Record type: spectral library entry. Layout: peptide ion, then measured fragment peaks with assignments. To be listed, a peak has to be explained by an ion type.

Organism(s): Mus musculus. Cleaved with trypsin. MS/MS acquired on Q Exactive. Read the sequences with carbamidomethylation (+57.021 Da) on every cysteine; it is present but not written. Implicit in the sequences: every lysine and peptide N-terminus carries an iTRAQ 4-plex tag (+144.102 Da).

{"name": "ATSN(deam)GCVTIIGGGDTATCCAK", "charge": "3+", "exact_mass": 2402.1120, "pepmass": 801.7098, "ions": [[145.108,723,"whole tag"],[291.215,1000,"y1"],[362.252,235,"y2"],[519.253,245,"b4"],[522.283,183,"y3"],[576.275,181,"b5"],[682.314,248,"y4"],[736.306,593,"b6"],[783.362,289,"y5"],[835.373,179,"b7"],[918.409,694,"b8-18"],[936.416,182,"b8"],[1031.491,182,"b9-18"],[1184.521,128,"y10"],[1241.528,222,"y11"]]}
Match confidence: 0.95

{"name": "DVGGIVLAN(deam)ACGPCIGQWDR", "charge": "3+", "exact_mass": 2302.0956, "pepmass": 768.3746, "ions": [[127.087,32,"internal GP-28"],[133.043,151,"immonium C(cam)"],[145.109,42,"whole tag"],[155.082,36,"internal GP"],[158.092,32,"y1-17"],[159.076,68,"internal AN(deam)-28"],[159.092,161,"immonium W"],[175.119,293,"y1"],[185.129,35,"internal LA"],[186.087,33,"internal GQ"],[187.071,42,"internal AN(deam)"],[218.059,38,"internal CG"],[230.095,52,"internal PC-28"],[258.091,106,"internal PC"],[260.136,115,"b1"],[290.146,68,"y2"],[300.155,44,"internal LAN(deam)"],[315.112,134,"internal CGP"],[331.208,34,"a2"],[347.101,30,"internal N(deam)AC"],[359.204,82,"b2"],[416.226,72,"b3"],[459.198,65,"y3-17"],[473.248,716,"b4"],[475.142,31,"internal CGPC"],[476.225,96,"y3"],[516.240,55,"y8^2"],[558.337,359,"a5"],[586.332,1000,"b5"],[604.285,46,"y4"],[644.276,29,"y5-17"],[657.407,47,"a6"],[661.305,531,"y5"],[685.400,880,"b6"],[774.389,178,"y6"],[798.484,197,"b7"],[869.522,68,"b8"],[934.420,129,"y7"],[984.550,46,"b9"],[1031.472,241,"y8"],[1088.494,280,"y9"],[1248.524,188,"y10"],[1319.558,63,"y11"],[1434.587,67,"y12"]]}
Match confidence: 0.99